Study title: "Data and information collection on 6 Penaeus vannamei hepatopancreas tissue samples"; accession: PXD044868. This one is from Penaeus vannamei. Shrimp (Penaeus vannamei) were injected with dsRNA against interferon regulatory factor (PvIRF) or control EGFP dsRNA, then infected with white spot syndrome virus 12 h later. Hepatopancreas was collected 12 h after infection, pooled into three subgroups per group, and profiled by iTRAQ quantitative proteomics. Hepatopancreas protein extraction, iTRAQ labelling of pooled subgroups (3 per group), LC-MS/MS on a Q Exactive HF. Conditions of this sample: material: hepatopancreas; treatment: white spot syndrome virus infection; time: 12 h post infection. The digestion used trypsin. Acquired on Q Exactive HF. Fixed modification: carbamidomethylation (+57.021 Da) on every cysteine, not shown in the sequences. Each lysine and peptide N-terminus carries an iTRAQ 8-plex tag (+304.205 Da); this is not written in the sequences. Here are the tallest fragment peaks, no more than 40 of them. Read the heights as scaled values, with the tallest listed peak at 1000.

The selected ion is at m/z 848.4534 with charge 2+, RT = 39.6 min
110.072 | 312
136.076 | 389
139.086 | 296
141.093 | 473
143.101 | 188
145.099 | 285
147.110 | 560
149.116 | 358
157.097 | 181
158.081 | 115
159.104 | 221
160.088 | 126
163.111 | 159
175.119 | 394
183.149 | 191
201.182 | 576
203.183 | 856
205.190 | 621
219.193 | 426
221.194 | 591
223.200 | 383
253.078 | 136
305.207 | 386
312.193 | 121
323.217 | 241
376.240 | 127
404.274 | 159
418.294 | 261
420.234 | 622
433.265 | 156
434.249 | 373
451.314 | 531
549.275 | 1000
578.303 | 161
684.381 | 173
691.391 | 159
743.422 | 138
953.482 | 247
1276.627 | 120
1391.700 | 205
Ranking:
* DGTLFDYEK: almost certain, 99%
Modifications: only the fixed ones | Calculated monoisotopic mass: 1694.8977 Da | Mass error: -3.2 ppm | Share of listed intensity explained: 17% | Bond coverage: 5 of 8 | Protein match: Putative cadherin-23 (C7M84_001322, A0A423TU43) | Species: Penaeus vannamei | Residues the ladder does not order: G2-T3, F5-D6, Y7-E8
Explained peaks:
136.076: imm(Y)
420.234: b1
451.314: y1
578.303: b3
691.391: b4
743.422: y3
953.482: b6